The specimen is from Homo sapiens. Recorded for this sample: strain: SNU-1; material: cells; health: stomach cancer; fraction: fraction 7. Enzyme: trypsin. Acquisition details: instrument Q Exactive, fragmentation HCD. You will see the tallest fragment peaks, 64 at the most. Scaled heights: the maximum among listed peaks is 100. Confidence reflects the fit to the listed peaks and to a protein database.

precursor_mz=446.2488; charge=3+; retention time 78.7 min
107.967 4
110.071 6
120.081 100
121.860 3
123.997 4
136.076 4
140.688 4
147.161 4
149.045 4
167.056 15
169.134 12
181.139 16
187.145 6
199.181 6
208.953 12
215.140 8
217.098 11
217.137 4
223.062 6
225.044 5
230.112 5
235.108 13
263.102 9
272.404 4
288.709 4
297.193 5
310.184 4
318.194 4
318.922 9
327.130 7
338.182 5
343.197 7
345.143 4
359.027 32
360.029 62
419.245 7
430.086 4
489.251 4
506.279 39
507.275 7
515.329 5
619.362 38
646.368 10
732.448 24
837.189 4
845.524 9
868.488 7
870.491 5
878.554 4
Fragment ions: y1 (181.139); y2 (318.194); y3 (419.245); y4 (506.279); y5 (619.362); y5^2 (310.184); y6 (732.448); y7 (845.524); b2 (263.102); y4-NH3 (489.251); a2 (235.108); internal TL-CO (187.145); internal TL (215.140); internal AGT (230.112); internal AGTL (343.197); internal DAGT (345.143); imm. H (110.071); imm. F (120.081)
Likeliest peptide: FDAGTLLLSTHR[+6.0201]
Estimated confidence: 0.99
Alternatives: none close
Theoretical neutral mass: 1335.7242 Da; Mass error: +0.3 ppm; Intensity explained: 53%; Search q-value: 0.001; Organism: Homo sapiens; Precursor neutral mass: 1335.725 Da; Order not shown by the fragments: F1-D2, A3-T5